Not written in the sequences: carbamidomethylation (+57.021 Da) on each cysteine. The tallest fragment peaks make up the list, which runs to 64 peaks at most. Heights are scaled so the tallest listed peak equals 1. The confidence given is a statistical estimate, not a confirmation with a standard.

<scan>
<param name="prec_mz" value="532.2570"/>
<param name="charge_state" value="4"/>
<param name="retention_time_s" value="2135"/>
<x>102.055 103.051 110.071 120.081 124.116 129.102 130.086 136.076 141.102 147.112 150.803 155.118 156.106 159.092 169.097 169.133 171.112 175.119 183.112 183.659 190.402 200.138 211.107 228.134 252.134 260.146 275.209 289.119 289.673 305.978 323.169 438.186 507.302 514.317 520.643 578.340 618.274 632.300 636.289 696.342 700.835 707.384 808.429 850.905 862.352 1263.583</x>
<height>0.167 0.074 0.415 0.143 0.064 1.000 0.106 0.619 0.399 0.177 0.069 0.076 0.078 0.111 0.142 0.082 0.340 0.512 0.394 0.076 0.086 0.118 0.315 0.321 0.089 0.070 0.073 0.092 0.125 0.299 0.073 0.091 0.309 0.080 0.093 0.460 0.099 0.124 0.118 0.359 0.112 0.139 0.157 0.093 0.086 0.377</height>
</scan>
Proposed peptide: LNPTWNHPDQDTEAGFKR (almost certain)
PTMs: none; Chemical formula: C93H136N28O30; Precursor error: +0.6 ppm; Matched intensity: 45%; Backbone bonds with an ion: 9 of 17; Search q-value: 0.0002; From protein: MYG1 exonuclease (MYG1, Q9HB07); Location: 202-219; Organism: Homo sapiens; Residues whose order the peaks leave open: L1-N2, P3-T4, W5-N6, P8-D11, G15-K17
Fragment annotation: {"102.055": "Imm-E", "110.071": "Imm-H", "120.081": "Imm-F", "159.092": "Imm-W", "175.119": "y1+", "200.138": "a2+", "211.107": "b2-NH3+", "228.134": "b2+", "289.673": "y5++", "438.186": "internal WNH", "507.302": "y4+", "578.340": "y5+", "632.300": "y11++", "636.289": "internal PTWNH", "700.835": "y12++", "707.384": "y6+", "808.429": "y7+", "850.905": "y14++", "1263.583": "y11+"}

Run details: Organism of origin: Homo sapiens. Conditions of this sample: run type: fraction series; material: kidney cortex biopsy, pooled; fraction: gel slice 16. Peptides were generated by digestion with trypsin. The measurements were made on Q Exactive HF.